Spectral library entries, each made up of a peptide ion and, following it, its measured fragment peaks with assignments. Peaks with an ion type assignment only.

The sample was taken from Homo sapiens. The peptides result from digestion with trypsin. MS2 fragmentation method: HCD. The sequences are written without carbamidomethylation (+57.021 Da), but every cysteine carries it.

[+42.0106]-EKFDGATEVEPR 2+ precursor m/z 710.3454
1120.530	999 y10
973.460	979 y9
272.172	866 y2
858.434	783 y8
282.146	599 b2-H2O
730.375	553 y6
429.214	237 b3-H2O
300.157	236 b2
500.283	215 y4
401.216	201 y3
801.409	182 y7
624.817	170 y11 2+
629.326	106 y5
120.082	77 imm F
701.333	74 precursor-H2O 2+
175.119	73 y1
447.227	70 b3
562.246	61 b4
255.146	57 y2-NH3
Conf.: 0.99